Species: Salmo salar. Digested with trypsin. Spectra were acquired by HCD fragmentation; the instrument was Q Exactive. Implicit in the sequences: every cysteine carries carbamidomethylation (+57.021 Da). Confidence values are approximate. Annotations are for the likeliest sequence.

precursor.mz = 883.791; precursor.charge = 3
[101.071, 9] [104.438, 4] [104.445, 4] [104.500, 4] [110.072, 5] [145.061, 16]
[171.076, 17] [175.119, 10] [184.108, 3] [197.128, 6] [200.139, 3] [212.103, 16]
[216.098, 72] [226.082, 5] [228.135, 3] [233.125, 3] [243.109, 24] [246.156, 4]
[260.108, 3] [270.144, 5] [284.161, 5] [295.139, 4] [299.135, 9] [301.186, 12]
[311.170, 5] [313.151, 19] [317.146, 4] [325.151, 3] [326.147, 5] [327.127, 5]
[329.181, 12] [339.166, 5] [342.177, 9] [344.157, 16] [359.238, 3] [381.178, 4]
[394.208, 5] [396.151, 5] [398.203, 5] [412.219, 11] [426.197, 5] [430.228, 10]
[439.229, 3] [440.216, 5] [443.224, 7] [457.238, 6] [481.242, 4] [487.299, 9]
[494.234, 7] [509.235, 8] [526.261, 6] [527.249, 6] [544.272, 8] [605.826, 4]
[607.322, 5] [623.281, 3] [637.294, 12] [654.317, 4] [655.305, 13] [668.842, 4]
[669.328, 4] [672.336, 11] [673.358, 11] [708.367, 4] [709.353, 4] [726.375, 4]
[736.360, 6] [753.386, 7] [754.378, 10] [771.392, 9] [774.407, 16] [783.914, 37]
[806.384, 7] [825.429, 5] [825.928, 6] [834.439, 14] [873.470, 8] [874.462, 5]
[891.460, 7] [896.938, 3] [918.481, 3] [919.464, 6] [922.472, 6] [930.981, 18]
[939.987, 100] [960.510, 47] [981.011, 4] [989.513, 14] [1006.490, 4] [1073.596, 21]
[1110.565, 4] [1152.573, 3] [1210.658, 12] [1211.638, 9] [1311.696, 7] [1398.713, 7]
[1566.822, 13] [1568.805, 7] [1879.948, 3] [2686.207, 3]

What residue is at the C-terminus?
Arginine, symbol R.

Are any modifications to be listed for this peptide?
No reportable modification.

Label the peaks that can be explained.
m/z 175.119: y1 +R
m/z 246.156: y2 +A
m/z 359.238: y3 +L
m/z 487.299: y4 +Q
m/z 673.358: y6 +GE
m/z 774.407: y7 +T
m/z 873.470: y8 +V
m/z 960.510: y9 +S
m/z 1073.596: y10 +I
m/z 1210.658: y11 +H
m/z 605.826: y11 2+
m/z 1311.696: y12 +T
m/z 1398.713: y13 +S
m/z 1566.822: y15 +PA
m/z 783.914: y15 2+
m/z 834.439: y16 2+ +T
m/z 891.460: y17 2+ +N
m/z 939.987: y18 2+ +P
m/z 989.513: y19 2+ +V
m/z 1110.565: y21 2+ +NQ
m/z 145.061: b2 +SG
m/z 216.098: b3 +A
m/z 329.181: b4 +L
m/z 430.228: b5 +T
m/z 544.272: b6 +N
m/z 672.336: b7 +Q
m/z 771.392: b8 +V
m/z 726.375: y14-H2O 2+
m/z 825.429: y16-H2O 2+
m/z 825.928: y16-NH3 2+
m/z 930.981: y18-H2O 2+
m/z 981.011: y19-NH3 2+
m/z 1152.573: y22-NH3 2+
m/z 311.170: b4-H2O
m/z 412.219: b5-H2O
m/z 526.261: b6-H2O
m/z 527.249: b6-NH3
m/z 654.317: b7-H2O
m/z 655.305: b7-NH3
m/z 753.386: b8-H2O
m/z 754.378: b8-NH3
m/z 301.186: a4
m/z 184.108: internal PN-CO
m/z 197.128: internal VP
m/z 200.139: internal QV-CO
m/z 212.103: internal PN
m/z 228.135: internal QV
m/z 243.109: internal NQ
m/z 270.144: internal TPA
m/z 295.139: internal PNT-H2O
m/z 313.151: internal PNT
m/z 326.147: internal STH
m/z 342.177: internal NQV
m/z 344.157: internal TNQ
m/z 439.229: internal NQVP
m/z 443.224: internal TNQV
m/z 457.238: internal LTNQ
m/z 481.242: internal PNTPA
m/z 494.234: internal PASTH
m/z 607.322: internal PASTHI
m/z 101.071: imm(Q)
m/z 110.072: imm(H)

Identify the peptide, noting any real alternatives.
SGALTNQVPNTPASTHISVTGEQLAR
Certainty: 99%

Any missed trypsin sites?
No.